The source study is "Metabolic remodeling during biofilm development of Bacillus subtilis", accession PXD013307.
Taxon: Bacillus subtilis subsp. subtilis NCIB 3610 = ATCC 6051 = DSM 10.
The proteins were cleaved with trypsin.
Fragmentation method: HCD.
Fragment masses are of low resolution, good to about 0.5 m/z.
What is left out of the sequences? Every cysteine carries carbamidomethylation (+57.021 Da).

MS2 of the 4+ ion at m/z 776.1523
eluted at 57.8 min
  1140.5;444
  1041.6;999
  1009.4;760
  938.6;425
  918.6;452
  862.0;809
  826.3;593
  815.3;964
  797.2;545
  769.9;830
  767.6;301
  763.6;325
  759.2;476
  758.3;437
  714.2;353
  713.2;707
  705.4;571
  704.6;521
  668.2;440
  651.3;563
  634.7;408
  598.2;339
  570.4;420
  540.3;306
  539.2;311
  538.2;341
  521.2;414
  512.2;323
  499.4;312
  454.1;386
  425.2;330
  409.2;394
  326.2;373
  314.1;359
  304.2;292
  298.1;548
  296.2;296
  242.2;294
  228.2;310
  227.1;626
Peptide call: DPNTAVDISEIKPVTLPTDEDSILEYVK
Estimated probability: 0.90
Explained intensity: 22%
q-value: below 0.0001
From protein: Threonine synthase (thrC, P04990)
Residues: 320-347
Species: Bacillus subtilis
Observed mass: 3100.580 Da
Residues the ladder does not order: D1-A5, S9-I23, Y26-K28
Interpreted peaks:
409.2,y3
499.4,b5
538.2,y4
598.2,b6
651.3,y5
713.2,b7
714.2,b7 isotope
797.2,y21+++
826.3,b8